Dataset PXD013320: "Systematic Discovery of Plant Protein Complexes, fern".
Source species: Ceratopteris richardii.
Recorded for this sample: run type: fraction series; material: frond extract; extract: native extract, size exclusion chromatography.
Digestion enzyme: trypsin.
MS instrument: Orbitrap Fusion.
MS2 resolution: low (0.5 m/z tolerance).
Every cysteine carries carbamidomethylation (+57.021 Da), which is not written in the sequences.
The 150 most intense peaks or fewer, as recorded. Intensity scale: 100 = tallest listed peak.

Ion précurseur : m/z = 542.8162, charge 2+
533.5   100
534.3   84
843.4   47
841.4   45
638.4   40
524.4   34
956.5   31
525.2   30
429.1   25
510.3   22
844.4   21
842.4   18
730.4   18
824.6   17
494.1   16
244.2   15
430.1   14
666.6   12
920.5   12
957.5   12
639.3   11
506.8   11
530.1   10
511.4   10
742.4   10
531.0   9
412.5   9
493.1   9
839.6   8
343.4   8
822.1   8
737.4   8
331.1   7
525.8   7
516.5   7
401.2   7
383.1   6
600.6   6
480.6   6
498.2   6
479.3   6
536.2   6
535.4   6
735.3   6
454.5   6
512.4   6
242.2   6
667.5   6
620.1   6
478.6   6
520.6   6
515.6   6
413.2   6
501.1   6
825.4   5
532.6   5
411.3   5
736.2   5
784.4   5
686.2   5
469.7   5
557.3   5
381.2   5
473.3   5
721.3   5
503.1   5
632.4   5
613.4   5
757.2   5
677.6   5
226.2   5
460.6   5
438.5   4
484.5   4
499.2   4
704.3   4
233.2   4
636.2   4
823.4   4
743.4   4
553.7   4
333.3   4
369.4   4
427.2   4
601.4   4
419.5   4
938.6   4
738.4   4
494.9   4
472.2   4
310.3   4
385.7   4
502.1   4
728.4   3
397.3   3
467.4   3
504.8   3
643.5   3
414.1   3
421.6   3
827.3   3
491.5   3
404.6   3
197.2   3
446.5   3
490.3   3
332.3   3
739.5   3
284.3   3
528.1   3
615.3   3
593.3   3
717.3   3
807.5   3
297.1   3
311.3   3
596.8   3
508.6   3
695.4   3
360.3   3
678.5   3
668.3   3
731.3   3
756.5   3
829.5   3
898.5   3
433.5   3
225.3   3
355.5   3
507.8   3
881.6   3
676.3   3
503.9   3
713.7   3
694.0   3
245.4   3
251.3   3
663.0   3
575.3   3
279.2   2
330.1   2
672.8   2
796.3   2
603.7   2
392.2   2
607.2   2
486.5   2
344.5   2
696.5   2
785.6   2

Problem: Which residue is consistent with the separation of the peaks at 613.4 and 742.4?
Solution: Taking the difference yields 129.0, in agreement with glutamate (E), residue mass 129.0.

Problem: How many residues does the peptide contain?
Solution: A total of 9 residues.

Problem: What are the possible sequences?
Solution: KLLEEEVPK
ID confidence: almost certain
Lower-ranked matches: n/a

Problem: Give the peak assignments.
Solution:
precursor-H2O++	533.5
y(7)+	843.4
b(7)+	841.4
y(8)+	956.5
y(7)+ M+1	844.4
b(7)+ M+1	842.4
y(6)+	730.4
y(2)+	244.2
b(8)-H2O+	920.5
y(8)+ M+1	957.5
b(6)+	742.4
b(2)+	242.2
b(5)+	613.4
b(6)+ M+1	743.4
y(6)+ M+1	731.3

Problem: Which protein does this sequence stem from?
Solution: Phenylalanine ammonia-lyase (KP509_35G045000, A0A8T2QGH7), residues 642 to 650.

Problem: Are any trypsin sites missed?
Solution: n = 1; after K1.